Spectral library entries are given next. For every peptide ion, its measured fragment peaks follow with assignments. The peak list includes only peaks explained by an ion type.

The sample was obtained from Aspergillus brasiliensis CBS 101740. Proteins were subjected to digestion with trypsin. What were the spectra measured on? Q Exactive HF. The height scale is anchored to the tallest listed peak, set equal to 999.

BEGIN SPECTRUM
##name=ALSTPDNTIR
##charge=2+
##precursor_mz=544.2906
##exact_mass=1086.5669
86.097 = 822 [immonium L/I]
157.134 = 999 [a2]
171.076 = 85 [int(ST-H2O)]
175.119 = 259 [y1]
185.129 = 453 [b2]
189.086 = 54 [int(ST)]
213.086 = 53 [int(PD)]
254.149 = 136 [b3-H2O]
272.160 = 57 [b3]
355.200 = 67 [b4-H2O]
358.190 = 350 [y6++]
408.716 = 50 [y7++]
503.292 = 230 [y4]
618.317 = 114 [y5]
715.373 = 705 [y6]
816.414 = 141 [y7]
903.449 = 536 [y8]
END SPECTRUM
Confidence: secure

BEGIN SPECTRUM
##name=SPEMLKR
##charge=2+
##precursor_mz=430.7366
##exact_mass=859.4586
60.045 = 62 [a1]
70.066 = 507 [immonium P]
84.045 = 54 [immonium E-H2O]
84.081 = 217 [immonium K-NH3]
86.097 = 322 [immonium L/I]
102.055 = 147 [immonium E]
112.088 = 51 [immonium R-NH3]
157.097 = 487 [a2]
175.119 = 556 [y1]
185.092 = 277 [b2]
296.122 = 87 [b3-H2O]
303.213 = 137 [y2]
314.134 = 150 [b3]
329.688 = 120 [y5-H2O++]
338.696 = 57 [y5++]
387.220 = 999 [y6++]
416.297 = 223 [y3]
421.731 = 62 [parent-H2O++]
547.340 = 482 [y4]
676.380 = 425 [y5]
END SPECTRUM
Confidence: secure

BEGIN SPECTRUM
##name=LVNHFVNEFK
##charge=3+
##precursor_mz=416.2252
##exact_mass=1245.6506
102.055 = 143 [immonium E]
110.071 = 294 [immonium H]
120.081 = 999 [immonium F]
129.102 = 428 [y1-H2O]
130.086 = 176 [y1-NH3]
147.112 = 165 [y1]
185.164 = 249 [a2]
213.160 = 54 [b2]
294.182 = 277 [y2]
399.176 = 53 [int(NHF)]
423.223 = 55 [y3]
460.733 = 152 [y7++]
537.263 = 93 [y4]
558.771 = 49 [y9-NH3++]
636.333 = 109 [y5]
783.402 = 144 [y6]
920.462 = 49 [y7]
END SPECTRUM
Confidence: secure

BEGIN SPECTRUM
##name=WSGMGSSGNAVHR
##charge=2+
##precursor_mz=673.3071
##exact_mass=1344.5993
159.091 = 999 [immonium W]
175.118 = 697 [y1]
312.174 = 456 [y2]
331.137 = 317 [b3]
664.784 = 314 [parent-NH3++]
884.431 = 905 [y9]
1072.494 = 729 [y11]
1159.512 = 540 [y12]
END SPECTRUM
Confidence: secure